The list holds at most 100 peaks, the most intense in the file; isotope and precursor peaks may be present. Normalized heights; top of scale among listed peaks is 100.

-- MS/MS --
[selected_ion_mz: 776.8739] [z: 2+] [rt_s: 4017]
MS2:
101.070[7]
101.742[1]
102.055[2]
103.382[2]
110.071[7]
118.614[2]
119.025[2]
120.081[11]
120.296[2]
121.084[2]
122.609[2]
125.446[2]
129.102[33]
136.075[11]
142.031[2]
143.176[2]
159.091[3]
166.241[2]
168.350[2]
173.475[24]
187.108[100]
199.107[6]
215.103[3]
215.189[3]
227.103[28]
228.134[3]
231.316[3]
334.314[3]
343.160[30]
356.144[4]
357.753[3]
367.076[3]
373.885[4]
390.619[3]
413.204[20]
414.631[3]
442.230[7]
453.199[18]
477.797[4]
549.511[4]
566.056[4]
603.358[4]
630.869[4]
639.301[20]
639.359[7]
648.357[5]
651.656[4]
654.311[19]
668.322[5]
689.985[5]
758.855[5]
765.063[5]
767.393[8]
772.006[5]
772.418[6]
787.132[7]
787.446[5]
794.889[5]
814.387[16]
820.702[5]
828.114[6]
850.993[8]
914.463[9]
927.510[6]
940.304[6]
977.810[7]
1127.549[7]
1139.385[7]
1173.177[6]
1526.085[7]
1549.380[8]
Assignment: DVQVETIEPEPEPA (probable)
Calculated mass: 1551.7304 Da; Precursor mass error: +1.8 ppm; Matched intensity: 40%; Bonds covered: 6 of 13; Protein match: Signal transducing adapter molecule 1 (STAM, Q92783); Position in protein: 287-300; Protein's organism: Homo sapiens; Observed mass: 1551.733 Da; Order taken from the database: D1-V2, E5-E8, P9-E10, P11-E12, P13-A14
Labelled peaks: 101.070 Imm-Q, 102.055 Imm-E, 187.108 y2, 215.103 b2, 343.160 b3, 356.144 int(EPE), 413.204 y4, 442.230 b4, 453.199 int(EPEP), 639.301 y6, 654.311 b6-H2O, 767.393 b7-H2O

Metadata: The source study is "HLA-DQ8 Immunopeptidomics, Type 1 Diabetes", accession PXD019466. The specimen is from Homo sapiens. Sample details: material: B lymphoblastoid cells (EBV-transformed), HLA-DQ8 immunopurified peptides; extract: anti-HLA-DQ immunoaffinity, acid elution. Digestion protocol: none (no protease). The experiment used Orbitrap Fusion as its mass spectrometer.